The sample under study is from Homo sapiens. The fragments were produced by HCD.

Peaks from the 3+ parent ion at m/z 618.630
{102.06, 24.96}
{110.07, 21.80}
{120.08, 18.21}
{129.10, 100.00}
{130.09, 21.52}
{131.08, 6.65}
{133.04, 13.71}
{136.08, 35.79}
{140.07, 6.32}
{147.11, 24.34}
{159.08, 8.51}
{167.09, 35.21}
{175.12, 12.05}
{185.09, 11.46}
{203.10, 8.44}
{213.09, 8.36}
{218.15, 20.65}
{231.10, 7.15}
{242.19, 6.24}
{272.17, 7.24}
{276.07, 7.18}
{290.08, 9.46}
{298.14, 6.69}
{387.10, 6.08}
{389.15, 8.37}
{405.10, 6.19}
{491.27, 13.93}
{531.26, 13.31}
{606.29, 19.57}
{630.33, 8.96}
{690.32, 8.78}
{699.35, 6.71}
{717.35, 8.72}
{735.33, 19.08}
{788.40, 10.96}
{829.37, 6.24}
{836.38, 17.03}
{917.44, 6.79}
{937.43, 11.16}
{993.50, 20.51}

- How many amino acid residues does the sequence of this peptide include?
  16 residues long.

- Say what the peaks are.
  {"y1 +K": 147.11, "y2 +A": 218.15, "y4 +C[+57.0215]I": 491.27, "y5 +D": 606.29, "y6 +E": 735.33, "y7 +T": 836.38, "y8 +T": 937.43, "b2 +KI": 242.19, "b4 +EC[+57.0215]": 531.26, "b5 +V": 630.33, "b7 +SA": 788.40, "b8 +E": 917.44, "y1-H2O": 129.10, "y1-NH3": 130.09, "b6-H2O": 699.35, "int. EDC[+57.0215]-H2O": 387.10, "int. EC[+57.0215]V": 389.15, "int. EDC[+57.0215]": 405.10, "immonium E": 102.06, "immonium C(cam)": 133.04}

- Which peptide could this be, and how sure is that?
    KIEC[+57.0215]VSAETTEDC[+57.0215]IAK, 90%

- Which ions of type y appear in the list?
  y1, y2, y4, y5, y6, y7 and y8.

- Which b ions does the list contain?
  b2, b4, b5, b7 and b8.